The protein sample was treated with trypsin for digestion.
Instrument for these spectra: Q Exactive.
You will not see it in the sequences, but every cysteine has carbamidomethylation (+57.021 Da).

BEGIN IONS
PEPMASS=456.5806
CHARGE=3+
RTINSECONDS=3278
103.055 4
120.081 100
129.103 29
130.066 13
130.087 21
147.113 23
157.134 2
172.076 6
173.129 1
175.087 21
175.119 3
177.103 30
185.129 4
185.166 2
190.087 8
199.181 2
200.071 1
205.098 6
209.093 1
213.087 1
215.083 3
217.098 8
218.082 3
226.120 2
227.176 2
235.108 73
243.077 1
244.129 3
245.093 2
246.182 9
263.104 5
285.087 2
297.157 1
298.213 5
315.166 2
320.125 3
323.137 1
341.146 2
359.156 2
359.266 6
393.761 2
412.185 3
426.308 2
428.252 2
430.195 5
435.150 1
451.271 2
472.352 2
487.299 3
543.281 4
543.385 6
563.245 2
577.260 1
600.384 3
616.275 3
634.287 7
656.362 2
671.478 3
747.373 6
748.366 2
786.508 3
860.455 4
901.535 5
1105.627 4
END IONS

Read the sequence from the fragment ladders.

With m/z 456.5806 and charge 3+, the precursor has a neutral mass of 1366.720 Da.

The y-ion series, read from the C-terminus, with a start of 19.018 (water plus a proton):
y1 147.113: +128.095 = K
y2 246.182: +99.069 = V
y3 359.266: +113.084 = L/I
y4 472.352: +113.086 = L/I
y5 543.385: +71.033 = A
y6 671.478: +128.093 = K
y7 786.508: +115.030 = D
y8 901.535: +115.027 = D
y10 1105.627: +204.092 = a gap that could be F + G
From the final y ion to the whole peptide (MH+): 262.10 = a gap that could be D + F, or M + M

Here is the b series, read from the N-terminus and starting from a proton (1.007):
b2 263.104: +262.097 = a gap that could be D + F, or M + M
b3 320.125: +57.021 = G

b 320.125 plus y 901.535 differs from the neutral mass plus two protons by 147.07 = F

Result: <gap 262.097>GFDDKALLVK, incomplete where a mass is shown. Mass does not tell L from I, so L stands for either.

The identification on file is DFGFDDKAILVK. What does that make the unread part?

DF accounts for the 262.097 gap (calc. 262.095).
Total: 1366.713 Da calculated, 1366.720 Da from the precursor.

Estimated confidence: confident, 99%
Peak annotations: 120.081 imm F, 129.103 y1-18, 130.087 y1-17, 147.113 y1, 157.134 int. AI-28, 177.103 int. FG-28, 185.129 int. AI, 199.181 int. IL-28, 205.098 int. FG, 227.176 int. IL, 235.108 a2, 244.129 int. DK, 245.093 b2-18, 246.182 y2, 263.104 b2, 298.213 int. AIL, 315.166 int. DKA, 320.125 b3, 359.156 int. DDK, 359.266 y3, 393.761 y7(2+), 426.308 int. KAIL, 428.252 int. DKAI, 430.195 int. DDKA, 435.150 int. GFDD, 451.271 y8(2+), 472.352 y4, 543.385 y5, 671.478 y6, 786.508 y7, 901.535 y8, 1105.627 y10